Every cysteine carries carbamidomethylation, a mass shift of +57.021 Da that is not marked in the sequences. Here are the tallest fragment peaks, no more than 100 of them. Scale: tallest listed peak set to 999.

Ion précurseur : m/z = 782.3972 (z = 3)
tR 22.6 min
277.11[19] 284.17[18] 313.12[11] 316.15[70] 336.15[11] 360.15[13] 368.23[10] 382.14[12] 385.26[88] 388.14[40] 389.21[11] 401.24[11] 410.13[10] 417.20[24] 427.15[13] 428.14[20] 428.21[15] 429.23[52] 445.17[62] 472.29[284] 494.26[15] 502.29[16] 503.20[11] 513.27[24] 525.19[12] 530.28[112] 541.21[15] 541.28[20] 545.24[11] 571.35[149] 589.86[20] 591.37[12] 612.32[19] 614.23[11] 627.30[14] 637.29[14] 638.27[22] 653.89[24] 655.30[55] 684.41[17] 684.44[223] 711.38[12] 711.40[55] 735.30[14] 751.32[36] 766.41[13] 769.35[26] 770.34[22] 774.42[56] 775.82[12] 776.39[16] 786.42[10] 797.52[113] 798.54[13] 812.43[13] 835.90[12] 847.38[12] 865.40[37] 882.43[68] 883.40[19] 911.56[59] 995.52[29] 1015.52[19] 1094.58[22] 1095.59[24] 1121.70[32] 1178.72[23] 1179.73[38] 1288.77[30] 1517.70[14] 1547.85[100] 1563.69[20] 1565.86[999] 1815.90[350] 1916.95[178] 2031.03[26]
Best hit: SDILTPNFGESITSATVAAWHK - high
Matched intensity: 23%
Backbone bonds with an ion: 8 of 21
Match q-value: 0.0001
Precursor neutral mass: 2344.170 Da
Order not fixed by the main ion series: S1-I3, P6-A15, A19-W20, H21-K22
What each peak is: y2 at 284.17, b3 at 316.15, a4 at 401.24, b4 at 429.23, a5 at 502.29, b5 at 530.28, y4 at 541.28, internal PNFGE at 545.24, y5 at 612.32, y6 at 711.40, parent-H2O 3+ at 776.39, y7 at 812.43, y19 2+ at 1015.52, y17 at 1815.90, y18 at 1916.95

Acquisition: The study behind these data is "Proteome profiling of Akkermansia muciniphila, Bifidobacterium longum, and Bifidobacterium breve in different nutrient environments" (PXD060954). Organism(s): Akkermansia muciniphila ATCC BAA-835. Sample details: strain: ATCC BAA-835; treatment: monoculture; medium: BHI base medium; material: cell pellet; time: 24 h. Proteolysis: trypsin. Measurements were performed with timsTOF Pro as the instrument.